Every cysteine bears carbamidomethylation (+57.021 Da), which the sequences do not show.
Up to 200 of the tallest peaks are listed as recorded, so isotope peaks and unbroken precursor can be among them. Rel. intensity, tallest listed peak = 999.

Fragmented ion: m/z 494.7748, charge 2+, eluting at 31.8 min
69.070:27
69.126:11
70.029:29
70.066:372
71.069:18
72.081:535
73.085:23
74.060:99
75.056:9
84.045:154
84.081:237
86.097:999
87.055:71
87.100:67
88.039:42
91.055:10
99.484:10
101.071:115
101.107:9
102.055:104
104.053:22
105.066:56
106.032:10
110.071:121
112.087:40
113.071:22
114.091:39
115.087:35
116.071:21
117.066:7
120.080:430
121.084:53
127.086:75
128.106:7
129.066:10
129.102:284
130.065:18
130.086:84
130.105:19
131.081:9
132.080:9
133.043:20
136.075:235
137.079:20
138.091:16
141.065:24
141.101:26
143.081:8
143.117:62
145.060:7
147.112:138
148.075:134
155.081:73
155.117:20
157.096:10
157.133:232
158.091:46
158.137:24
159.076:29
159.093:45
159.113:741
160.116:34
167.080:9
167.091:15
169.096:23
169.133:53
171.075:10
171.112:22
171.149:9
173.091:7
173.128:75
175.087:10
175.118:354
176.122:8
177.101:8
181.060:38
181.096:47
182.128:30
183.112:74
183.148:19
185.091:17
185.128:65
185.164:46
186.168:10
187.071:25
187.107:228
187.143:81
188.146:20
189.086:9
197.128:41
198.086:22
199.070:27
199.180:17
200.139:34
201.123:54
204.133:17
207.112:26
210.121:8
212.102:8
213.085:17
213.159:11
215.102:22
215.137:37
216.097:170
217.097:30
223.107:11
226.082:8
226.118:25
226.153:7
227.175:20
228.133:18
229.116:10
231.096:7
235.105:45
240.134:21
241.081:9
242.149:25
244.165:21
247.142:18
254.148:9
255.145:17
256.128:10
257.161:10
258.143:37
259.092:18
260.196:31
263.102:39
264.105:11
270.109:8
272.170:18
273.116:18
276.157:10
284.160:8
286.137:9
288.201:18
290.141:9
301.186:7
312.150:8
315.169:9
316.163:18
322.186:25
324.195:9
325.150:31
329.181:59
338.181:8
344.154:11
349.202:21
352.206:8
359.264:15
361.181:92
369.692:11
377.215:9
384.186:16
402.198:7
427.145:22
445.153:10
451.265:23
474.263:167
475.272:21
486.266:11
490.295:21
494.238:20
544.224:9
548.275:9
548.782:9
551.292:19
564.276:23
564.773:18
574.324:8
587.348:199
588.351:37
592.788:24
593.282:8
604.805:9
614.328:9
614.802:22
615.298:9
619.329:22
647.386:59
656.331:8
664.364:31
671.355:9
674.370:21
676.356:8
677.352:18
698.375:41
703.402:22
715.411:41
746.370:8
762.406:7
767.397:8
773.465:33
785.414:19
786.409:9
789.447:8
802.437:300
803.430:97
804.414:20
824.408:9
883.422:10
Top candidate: SVSQLIADR, probability 0.99
Modified residues: none
Precursor mass error: +0.1 ppm
Share of listed intensity explained: 48%
Backbone bonds with an ion: 7 of 8
Protein match: Uncharacterized protein (PHATRDRAFT_47348, B7G319)
Residues the ladder does not order: S1-V2
Annotation: 72.081 imm V, 73.085 imm V iso1, 84.045 imm Q-NH3, 86.097 imm L/I, 87.100 imm L/I iso1, 88.039 imm D, 101.071 imm Q, 112.087 imm R-NH3, 157.133 IA-CO internal, 158.091 y1-NH3, 158.137 IA-CO internal iso1, 159.076 AD-CO internal, 159.113 a2, 160.116 a2 iso1, 169.096 b2-H2O, 175.118 y1, 176.122 y1 iso1, 185.128 IA internal, 187.071 AD internal, 187.107 b2, 198.086 SQ-H2O internal, 199.180 LI-CO internal, 216.097 SQ internal, 227.175 LI internal, 242.149 QL internal, 256.128 b3-H2O, 273.116 y2-NH3, 290.141 y2, 329.181 SQL internal, 344.154 y3-NH3, 349.202 y6-H2O++, 361.181 y3, 384.186 b4-H2O, 402.198 b4, 474.263 y4, 587.348 y5, 588.351 y5 iso1, 698.375 y6-NH3, 715.411 y6, 785.414 y7-NH3, 802.437 y7

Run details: Sample: Phaeodactylum tricornutum. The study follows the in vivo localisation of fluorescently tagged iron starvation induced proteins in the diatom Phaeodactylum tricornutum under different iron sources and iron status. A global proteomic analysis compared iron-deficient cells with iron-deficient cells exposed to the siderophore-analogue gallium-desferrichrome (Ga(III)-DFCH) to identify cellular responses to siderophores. Experimental condition: material: cells. Protein digestion was performed with trypsin. Spectra were acquired on Q Exactive Plus.